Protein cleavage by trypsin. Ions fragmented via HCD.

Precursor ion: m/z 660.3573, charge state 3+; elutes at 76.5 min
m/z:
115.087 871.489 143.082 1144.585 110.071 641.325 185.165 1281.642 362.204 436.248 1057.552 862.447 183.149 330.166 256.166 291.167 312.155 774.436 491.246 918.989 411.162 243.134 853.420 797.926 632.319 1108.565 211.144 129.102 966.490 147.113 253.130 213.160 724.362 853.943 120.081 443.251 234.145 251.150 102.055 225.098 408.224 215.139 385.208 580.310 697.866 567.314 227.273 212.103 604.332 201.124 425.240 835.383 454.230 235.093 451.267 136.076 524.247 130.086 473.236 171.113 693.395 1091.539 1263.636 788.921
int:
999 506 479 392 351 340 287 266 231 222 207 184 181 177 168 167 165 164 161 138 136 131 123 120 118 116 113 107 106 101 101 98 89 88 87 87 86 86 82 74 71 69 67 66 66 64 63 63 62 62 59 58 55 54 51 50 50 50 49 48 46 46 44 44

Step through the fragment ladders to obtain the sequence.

The precursor ion (m/z 660.3573, charge 3+) has a neutral mass of 1978.050 Da.

y ladder as read from the C-terminus, with water plus a proton (19.018) as the base:
y1 147.113: +128.095 = K
y2 234.145: +87.032 = S
y3 291.167: +57.022 = G
y4 362.204: +71.037 = A
y5 491.246: +129.042 = E
y6 604.332: +113.086 = L/I
y8 774.436: +170.104 = a gap that fits A + V, or G + L/I (order open)
y9 871.489: +97.053 = P
y ion 1057.552: +186.063 = a gap that fits W, or A + D, or E + G (order open)
y ion 1144.585: +87.033 = S
y ion 1281.642: +137.057 = H
Remaining mass between the last y ion and MH+: 697.42 = a stretch of undetermined residues

b ladder from the N-terminus, baseline proton = 1.007:
b ion 143.082: +142.075 = perhaps A + A
b ion 256.166: +113.084 = L/I
b ion 385.208: +129.042 = E
b ion 1108.565: +723.357 = a stretch of undetermined residues

Between the cleavages of b 385.208 and y 1281.642, by the precursor mass: 313.21 = a stretch of undetermined residues

Reading, N- to C-terminus: [gap 142.075]LE[gap 313.21]HS[gap 186.063]P[gap 170.104]LEAGSK (unresolved stretches are given as masses). L stands for leucine or isoleucine, which have the same mass.

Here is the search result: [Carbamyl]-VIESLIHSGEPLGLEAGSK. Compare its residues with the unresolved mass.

142.075 Da is [Carbamyl]-V, whose residues add up to 142.074.
313.21 Da is SLI, whose residues add up to 313.200.
186.063 Da is GE, whose residues add up to 186.064.
170.104 Da is LG, whose residues add up to 170.106.
Total: 1978.037 Da calculated, 1978.050 Da from the precursor.

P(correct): 85%
Annotated peaks:
- y1, 147.113
- y2, 234.145
- y3, 291.167
- y4, 362.204
- y5, 491.246
- y6, 604.332
- y8, 774.436
- y9, 871.489
- y9++, 436.248
- y11, 1057.552
- y12, 1144.585
- y13, 1281.642
- y13++, 641.325
- y14++, 697.866
- y16++, 797.926
- y17++, 862.447
- y18++, 918.989
- b1, 143.082
- b2, 256.166
- b3, 385.208
- b10, 1108.565
- y1-H2O, 129.102
- y1-NH3, 130.086
- y5-H2O, 473.236
- y13-H2O, 1263.636
- y13-H2O++, 632.319
- y16-H2O++, 788.921
- b4-H2O, 454.230
- b5-H2O, 567.314
- a1, 115.087
- internal-LG, 171.113
- internal-PL-CO, 183.149
- internal-SL, 201.124
- internal-PL, 211.144
- internal-IE-CO, 215.139
- internal-HS, 225.098
- internal-IE, 243.134
- internal-IH, 251.150
- internal-IES-H2O, 312.155
- internal-IES, 330.166
- internal-HSGE, 411.162
- internal-IESL, 443.251
- internal-SLIH, 451.267
- imm. E, 102.055
- imm. H, 110.071